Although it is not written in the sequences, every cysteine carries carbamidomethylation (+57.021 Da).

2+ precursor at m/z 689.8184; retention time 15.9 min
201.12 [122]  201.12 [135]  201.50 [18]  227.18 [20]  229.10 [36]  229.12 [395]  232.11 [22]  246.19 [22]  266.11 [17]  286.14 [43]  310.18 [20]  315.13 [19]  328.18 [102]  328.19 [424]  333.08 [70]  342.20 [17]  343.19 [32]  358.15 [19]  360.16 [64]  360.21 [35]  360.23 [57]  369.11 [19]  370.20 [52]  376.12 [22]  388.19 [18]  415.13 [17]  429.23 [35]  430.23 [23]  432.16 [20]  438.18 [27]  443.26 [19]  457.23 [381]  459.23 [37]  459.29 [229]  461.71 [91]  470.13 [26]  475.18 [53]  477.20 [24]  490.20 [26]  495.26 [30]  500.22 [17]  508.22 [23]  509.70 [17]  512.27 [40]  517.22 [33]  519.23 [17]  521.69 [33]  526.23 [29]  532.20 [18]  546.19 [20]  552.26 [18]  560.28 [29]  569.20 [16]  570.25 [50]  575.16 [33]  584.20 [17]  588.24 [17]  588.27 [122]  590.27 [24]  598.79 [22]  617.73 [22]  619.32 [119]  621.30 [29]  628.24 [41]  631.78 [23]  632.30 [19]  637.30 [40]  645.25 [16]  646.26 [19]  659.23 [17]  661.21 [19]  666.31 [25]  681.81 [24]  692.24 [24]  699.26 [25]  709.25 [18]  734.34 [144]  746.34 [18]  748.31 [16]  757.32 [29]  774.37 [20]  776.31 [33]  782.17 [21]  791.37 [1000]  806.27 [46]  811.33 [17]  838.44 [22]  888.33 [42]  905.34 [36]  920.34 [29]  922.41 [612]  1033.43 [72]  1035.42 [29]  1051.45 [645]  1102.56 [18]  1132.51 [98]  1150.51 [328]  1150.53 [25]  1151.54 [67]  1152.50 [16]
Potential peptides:
#1 DLVEMGDCVNVK | 99%
Molecular formula: C56H95N15O21S2 | Calculated mass: 1377.6268 Da | Bond coverage: 10 of 11 | Source protein: Peptidase M42 family protein (Amuc_0867, B2UQG5) | Position in protein: 158-169 | Organism: Akkermansia muciniphila | Stretches of unproven order: V11-K12
Fragment assignments: 201.12 -> a2, 229.12 -> b2, 246.19 -> y2, 310.18 -> b3-H2O, 328.19 -> b3, 342.20 -> internal LVE, 343.19 -> y3-NH3, 360.16 -> internal VEM, 360.23 -> y3, 429.23 -> a4, 432.16 -> internal GDCV, 457.23 -> b4, 459.29 -> y4, 461.71 -> y8²⁺, 517.22 -> y9-H2O²⁺, 526.23 -> y9²⁺, 570.25 -> b5-H2O, 588.27 -> b5, 619.32 -> y5, 632.30 -> y11²⁺, 734.34 -> y6, 791.37 -> y7, 920.34 -> b8, 922.41 -> y8, 1033.43 -> y9-H2O, 1051.45 -> y9, 1132.51 -> y10-H2O, 1150.51 -> y10

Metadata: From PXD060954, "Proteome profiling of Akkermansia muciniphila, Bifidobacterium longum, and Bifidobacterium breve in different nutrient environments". organism=Akkermansia muciniphila ATCC BAA-835. Experimental condition: strain: ATCC BAA-835; treatment: monoculture; medium: BHI base medium; material: cell pellet; time: 24 h. The protease here was trypsin. The spectra were recorded on timsTOF Pro.